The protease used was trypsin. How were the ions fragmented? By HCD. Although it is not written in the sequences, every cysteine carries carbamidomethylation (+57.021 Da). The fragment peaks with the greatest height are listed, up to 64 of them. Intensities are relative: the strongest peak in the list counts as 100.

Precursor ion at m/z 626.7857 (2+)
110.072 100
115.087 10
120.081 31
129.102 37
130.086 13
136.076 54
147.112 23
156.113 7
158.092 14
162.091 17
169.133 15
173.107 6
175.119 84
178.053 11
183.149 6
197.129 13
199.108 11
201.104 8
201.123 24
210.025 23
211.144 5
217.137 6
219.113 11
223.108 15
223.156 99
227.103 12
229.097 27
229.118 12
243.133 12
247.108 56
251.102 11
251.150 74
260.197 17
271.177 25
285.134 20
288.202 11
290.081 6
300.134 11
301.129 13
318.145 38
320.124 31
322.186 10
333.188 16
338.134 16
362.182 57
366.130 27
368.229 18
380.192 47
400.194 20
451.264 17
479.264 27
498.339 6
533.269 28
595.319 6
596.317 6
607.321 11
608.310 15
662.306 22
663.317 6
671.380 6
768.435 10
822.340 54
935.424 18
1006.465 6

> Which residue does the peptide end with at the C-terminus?
R, arginine.

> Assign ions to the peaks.
175.12 y1 | 333.19 y3 | 533.27 y5 | 662.31 y6 | 822.34 y7 | 935.42 y8 | 1006.47 y9 | 247.11 b2 | 318.15 b3 | 158.09 y1-NH3 | 229.10 b2-H2O | 300.13 b3-H2O | 162.09 a1 | 219.11 a2 | 120.08 immonium F

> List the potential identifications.
[+42.0106]-FGALCEAETGR
Confidence: almost certain
Alternatives: nothing close

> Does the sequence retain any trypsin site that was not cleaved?
The peptide contains none.

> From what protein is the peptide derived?
Agrin (AGRN, O00468), residues 542 to 552.

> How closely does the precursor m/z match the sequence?
A theoretical m/z of 626.7850 puts the error at +1.2 ppm.

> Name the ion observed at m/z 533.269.
For m/z 533.269, the assignment is y5: the last 5 residues (AETGR), charge 1+.